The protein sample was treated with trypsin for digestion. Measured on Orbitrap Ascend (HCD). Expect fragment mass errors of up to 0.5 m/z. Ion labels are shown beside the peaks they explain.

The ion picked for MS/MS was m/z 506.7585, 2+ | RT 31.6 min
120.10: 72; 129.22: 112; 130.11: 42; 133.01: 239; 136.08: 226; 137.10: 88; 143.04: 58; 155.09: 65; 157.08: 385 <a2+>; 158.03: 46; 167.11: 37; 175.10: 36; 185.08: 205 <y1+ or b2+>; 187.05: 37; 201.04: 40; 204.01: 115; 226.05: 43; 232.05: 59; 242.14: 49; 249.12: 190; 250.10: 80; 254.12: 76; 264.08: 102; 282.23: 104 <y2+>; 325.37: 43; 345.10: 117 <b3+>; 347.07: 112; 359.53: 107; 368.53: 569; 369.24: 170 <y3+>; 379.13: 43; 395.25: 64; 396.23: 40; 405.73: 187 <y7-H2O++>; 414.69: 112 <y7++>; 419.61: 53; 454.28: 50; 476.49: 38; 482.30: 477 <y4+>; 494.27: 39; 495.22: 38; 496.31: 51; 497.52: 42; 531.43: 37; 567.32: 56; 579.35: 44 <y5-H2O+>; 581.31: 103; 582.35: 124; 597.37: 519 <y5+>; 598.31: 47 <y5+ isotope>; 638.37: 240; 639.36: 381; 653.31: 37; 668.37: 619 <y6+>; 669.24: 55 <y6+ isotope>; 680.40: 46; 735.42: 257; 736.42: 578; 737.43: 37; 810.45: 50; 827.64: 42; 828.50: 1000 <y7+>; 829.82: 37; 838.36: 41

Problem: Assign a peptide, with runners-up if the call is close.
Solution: ALC(+57.02)ADLSPR(+10.01) (prob. 99%)

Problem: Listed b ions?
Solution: b3.

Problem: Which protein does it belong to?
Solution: Xaa-Pro aminopeptidase 1 (XPNPEP1, Q9NQW7), residues 277 to 285.

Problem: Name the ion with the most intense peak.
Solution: The peak at m/z 828.50 comes from y7+, that is, the last 7 residues (CADLSPR), charge 1+.